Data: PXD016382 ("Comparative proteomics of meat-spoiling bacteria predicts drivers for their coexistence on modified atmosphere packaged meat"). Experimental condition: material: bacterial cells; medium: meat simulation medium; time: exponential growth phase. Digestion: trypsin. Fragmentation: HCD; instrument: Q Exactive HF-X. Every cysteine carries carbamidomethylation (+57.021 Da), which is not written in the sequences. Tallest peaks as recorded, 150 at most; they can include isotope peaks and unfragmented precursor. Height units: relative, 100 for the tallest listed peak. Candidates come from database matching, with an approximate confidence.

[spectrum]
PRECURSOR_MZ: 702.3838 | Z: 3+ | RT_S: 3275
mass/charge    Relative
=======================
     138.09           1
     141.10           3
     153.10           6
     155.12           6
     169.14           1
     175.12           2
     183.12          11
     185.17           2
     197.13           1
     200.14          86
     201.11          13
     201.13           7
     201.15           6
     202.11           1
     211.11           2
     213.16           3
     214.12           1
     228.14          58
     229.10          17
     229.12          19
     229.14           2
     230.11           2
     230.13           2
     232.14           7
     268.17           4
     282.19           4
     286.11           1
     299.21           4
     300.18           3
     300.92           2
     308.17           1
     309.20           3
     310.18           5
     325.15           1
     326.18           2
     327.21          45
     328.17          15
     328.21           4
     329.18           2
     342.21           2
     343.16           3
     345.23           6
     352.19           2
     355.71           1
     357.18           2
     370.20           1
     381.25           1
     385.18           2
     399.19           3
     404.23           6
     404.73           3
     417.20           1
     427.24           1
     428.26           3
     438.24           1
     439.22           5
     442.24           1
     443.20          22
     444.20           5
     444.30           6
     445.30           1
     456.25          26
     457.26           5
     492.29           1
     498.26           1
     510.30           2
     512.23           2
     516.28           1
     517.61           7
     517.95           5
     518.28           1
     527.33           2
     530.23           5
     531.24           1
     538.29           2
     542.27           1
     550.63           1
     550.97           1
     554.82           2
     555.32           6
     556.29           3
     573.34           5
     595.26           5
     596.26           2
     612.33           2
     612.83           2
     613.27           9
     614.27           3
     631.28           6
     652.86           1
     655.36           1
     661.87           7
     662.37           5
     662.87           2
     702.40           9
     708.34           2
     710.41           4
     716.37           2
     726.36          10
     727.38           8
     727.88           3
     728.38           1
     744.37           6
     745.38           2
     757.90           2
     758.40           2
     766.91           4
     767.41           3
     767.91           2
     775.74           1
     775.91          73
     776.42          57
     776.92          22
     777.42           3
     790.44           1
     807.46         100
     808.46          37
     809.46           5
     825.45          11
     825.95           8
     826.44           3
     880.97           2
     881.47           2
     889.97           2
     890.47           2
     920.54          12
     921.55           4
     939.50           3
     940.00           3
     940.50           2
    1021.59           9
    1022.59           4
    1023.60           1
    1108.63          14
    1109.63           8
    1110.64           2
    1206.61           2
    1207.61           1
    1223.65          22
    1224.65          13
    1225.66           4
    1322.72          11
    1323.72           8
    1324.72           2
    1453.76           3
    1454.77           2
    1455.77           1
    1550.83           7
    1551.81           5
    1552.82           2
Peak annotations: VP-CO internal = 169.14, y1 = 175.12, LV-CO internal = 185.17, VP internal = 197.13, a2 = 200.14, PM-CO internal = 201.11, VE-CO internal = 201.13, a2 13C = 201.15, PM-CO internal 13C = 202.11, b2-NH3 = 211.11, LV internal = 213.16, b2 = 228.14, PM internal = 229.10, VE internal = 229.12, b2 13C = 229.14, PM internal 13C = 230.11, VE internal 13C = 230.13, y2 = 232.14, a3 = 299.21, EVP-H2O internal = 308.17, b3-H2O = 309.20, b3-NH3 = 310.18, EVP internal = 326.18, b3 = 327.21, b3 13C = 328.21, LVE internal = 342.21, y3 = 345.23, y6^2 = 355.71, y7^2 = 404.23, y7^2 13C = 404.73, DSTI internal = 417.20, VPMV internal = 427.24, a4 = 428.26, b4-H2O = 438.24, b4-NH3 = 439.22, PMVD internal = 443.20, PMVD internal 13C = 444.20, y4 = 444.30, y4 13C = 445.30, b4 = 456.25, a5 = 527.33, PMVDS internal = 530.23, PMVDS internal 13C = 531.24, y10^2 = 554.82, b5 = 555.32, y5 = 573.34, y11^2 = 612.33, y11^2 13C = 612.83, PMVDST internal = 631.28, y12-H2O^2 = 652.86, y12^2 = 661.87, y12^2 13C = 662.37, y12^2 13C2 = 662.87, y6 = 710.41, b14-H2O^2 = 757.90, b14-H2O^2 13C = 758.40, y14-H2O^2 = 766.91, y14-H2O^2 13C = 767.41, y14-H2O^2 13C2 = 767.91, y14^2 = 775.91, y14^2 13C = 776.42, y14^2 13C2 = 776.92, y14^2 13C3 = 777.42, y7-NH3 = 790.44, y7 = 807.46, y7 13C = 808.46, y7 13C2 = 809.46, y15^2 = 825.45, y15^2 13C = 825.95, y16-H2O^2 = 880.97, y16-H2O^2 13C = 881.47, y16^2 = 889.97, y16^2 13C = 890.47, y8 = 920.54, y8 13C = 921.55, y17^2 = 939.50, y17^2 13C = 940.00, y17^2 13C2 = 940.50, y9 = 1021.59, y9 13C = 1022.59, y10 = 1108.63, y10 13C = 1109.63, y10 13C2 = 1110.64, y11 = 1223.65, y11 13C = 1224.65, y11 13C2 = 1225.66, y12 = 1322.72, y12 13C = 1323.72, y12 13C2 = 1324.72, y13 = 1453.76, y13 13C = 1454.77, y13 13C2 = 1455.77, y14 = 1550.83
Sequence: NLVEVPMVDSTIPHEVIGR, probability 0.99
Precursor mass error: +14.7 ppm
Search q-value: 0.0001
Source protein: Small ribosomal subunit protein uS5 (rpsE, A0A2R7ZUI9)
Residues: 70-88
Organism: Carnobacterium divergens
Neutral mass: 2104.130 Da